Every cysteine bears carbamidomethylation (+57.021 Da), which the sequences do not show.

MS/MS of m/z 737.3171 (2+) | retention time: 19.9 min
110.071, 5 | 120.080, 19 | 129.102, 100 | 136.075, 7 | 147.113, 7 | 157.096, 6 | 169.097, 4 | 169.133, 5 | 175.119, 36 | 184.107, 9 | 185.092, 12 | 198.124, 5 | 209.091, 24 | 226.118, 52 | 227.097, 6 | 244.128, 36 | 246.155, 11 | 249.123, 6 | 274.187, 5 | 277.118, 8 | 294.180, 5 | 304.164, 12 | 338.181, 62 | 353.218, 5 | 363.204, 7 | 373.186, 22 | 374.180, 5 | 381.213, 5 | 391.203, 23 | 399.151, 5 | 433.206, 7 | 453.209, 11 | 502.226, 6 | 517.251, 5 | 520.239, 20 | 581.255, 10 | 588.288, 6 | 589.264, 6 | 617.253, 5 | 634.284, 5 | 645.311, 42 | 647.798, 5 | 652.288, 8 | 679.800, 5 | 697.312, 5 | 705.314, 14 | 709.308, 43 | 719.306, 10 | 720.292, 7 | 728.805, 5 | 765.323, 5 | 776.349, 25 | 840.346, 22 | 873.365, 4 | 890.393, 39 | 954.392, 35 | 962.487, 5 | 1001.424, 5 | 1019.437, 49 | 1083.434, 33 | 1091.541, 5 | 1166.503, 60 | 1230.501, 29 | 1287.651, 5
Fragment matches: imm. F = 120.080, y1 = 175.119, b2-H2O = 226.118, b2 = 244.128, FE-CO internal = 249.123, y2 = 274.187, FE internal = 277.118, a3 = 363.204, b3-H2O = 373.186, b4-H2O = 502.226, y4-CH4SO = 517.251, b4 = 520.239, y4 = 581.255, y5-CH4SO = 588.288, b5-NH3 = 617.253, b5 = 634.284, y6-CH4SO = 645.311, y11-CH4SO 2+ = 647.798, y5 = 652.288, y11 2+ = 679.800, p-CH4SO 2+ = 705.314, y6 = 709.308, p-NH3 2+ = 728.805, b6 = 765.323, y7-CH4SO = 776.349, y7 = 840.346, y8-CH4SO = 890.393, y8 = 954.392, y9-CH4SO = 1019.437, y9 = 1083.434, y10-CH4SO = 1166.503, y10 = 1230.501
Leading candidate: DKFENMGACM[+15.9949]VR [0.99]
Elemental formula: C59H96N18O20S3
Share of listed intensity explained: 63%
Measured neutral mass: 1472.620 Da
Order not shown by the fragments: C9-M10

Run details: Conditions of this sample: organism: human gut metagenome; material: feces (ex vivo cultured gut microbiota). Digestion of the proteins employed trypsin. Setup: Orbitrap Exploris 480, HCD.